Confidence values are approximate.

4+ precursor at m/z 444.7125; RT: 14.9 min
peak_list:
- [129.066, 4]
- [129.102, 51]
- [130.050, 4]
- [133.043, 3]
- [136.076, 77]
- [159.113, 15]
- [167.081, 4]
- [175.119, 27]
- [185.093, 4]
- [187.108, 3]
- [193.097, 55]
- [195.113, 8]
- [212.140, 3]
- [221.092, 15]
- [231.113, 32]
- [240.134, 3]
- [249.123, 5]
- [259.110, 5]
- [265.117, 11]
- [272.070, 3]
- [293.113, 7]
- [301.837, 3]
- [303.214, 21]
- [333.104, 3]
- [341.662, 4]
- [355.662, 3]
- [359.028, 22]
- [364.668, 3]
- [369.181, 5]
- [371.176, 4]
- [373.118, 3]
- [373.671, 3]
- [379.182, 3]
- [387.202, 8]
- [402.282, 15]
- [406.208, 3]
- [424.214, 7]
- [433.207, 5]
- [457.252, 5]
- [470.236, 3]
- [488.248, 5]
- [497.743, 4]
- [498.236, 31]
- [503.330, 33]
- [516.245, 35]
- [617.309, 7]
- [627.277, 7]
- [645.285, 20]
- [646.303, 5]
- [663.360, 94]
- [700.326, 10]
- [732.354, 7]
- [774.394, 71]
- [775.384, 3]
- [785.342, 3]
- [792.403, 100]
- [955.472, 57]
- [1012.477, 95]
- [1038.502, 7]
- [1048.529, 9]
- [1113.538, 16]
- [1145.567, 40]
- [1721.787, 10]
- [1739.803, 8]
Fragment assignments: y1 at 175.12 | y2 at 303.21 | y3 at 402.28 | y4 at 503.33 | y5 at 663.36 | y6 at 792.40 | y7 at 955.47 | y9 at 1113.54 | y6-H2O at 774.39 | y8-H2O²⁺ at 497.74 | y8-NH3²⁺ at 498.24 | b2-H2O at 259.11 | b3-H2O at 387.20 | b4-H2O at 516.25 | b5-H2O at 645.29 | b6-H2O²⁺ at 373.67 | a2 at 249.12 | int. GY-CO at 193.10 | int. GY at 221.09 | int. YE-CO at 265.12 | int. YE at 293.11 | Imm-C(cam) at 133.04 | Imm-Y at 136.08
Proposed peptide: EFKEETGYEC(+57.02)TVKR
Confidence: very strong
Calculated monoisotopic mass: 1774.8196 Da
Precursor mass error: +0.7 ppm
Backbone bonds with an ion: 8 of 13
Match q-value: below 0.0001
Protein's organism: Sordaria macrospora
Precursor neutral mass: 1774.821 Da
Order taken from the database: E1-E5, T6-G7

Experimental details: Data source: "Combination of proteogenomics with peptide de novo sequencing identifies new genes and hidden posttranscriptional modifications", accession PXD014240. Species of origin: Sordaria macrospora. Mycelium ground in liquid nitrogen, buffer extraction, ethanol precipitation, trypsin or GluC digestion; fractionated peptides on Ultimate 3000 nanoLC with Q Exactive HF, or unfractionated on Orbitrap Fusion Lumos for label-free quantification and PRM; PEAKS searches. Experimental condition: strain: R19027 (wild type); genotype: wild type; genome: PRJNA391581; material: mycelium; time: 7 days; medium: BMM liquid medium; method: trypsin digestion, pH 8. The proteins underwent trypsin digestion.